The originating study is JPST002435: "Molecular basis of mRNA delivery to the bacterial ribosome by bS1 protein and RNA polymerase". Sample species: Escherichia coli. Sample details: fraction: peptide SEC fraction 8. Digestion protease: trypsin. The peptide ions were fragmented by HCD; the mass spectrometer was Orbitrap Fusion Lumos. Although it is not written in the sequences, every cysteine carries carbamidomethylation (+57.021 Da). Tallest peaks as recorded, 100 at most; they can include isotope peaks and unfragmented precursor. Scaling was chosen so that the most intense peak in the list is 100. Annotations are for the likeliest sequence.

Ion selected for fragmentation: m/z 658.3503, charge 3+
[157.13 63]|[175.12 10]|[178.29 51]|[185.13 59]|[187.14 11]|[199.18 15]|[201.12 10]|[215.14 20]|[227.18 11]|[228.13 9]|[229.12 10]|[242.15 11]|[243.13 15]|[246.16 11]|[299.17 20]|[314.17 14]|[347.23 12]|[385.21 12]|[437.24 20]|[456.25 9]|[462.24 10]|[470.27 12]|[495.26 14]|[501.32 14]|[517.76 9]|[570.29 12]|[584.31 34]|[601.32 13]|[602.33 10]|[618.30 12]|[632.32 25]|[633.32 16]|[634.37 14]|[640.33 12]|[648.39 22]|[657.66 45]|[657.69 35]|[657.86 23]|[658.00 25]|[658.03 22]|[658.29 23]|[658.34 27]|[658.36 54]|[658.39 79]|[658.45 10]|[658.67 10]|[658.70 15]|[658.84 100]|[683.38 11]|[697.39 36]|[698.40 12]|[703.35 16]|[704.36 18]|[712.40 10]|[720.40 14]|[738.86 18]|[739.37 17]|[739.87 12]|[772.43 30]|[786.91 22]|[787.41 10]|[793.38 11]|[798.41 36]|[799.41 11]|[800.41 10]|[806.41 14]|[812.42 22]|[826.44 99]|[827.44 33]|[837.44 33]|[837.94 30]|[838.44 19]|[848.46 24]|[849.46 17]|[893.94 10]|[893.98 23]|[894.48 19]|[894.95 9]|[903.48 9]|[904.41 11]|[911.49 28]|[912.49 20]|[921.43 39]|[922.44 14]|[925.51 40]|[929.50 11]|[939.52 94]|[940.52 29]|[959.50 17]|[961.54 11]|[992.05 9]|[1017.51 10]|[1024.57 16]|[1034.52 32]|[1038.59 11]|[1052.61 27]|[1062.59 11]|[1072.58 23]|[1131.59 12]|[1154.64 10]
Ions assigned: -
Potential peptides: no peptide assigned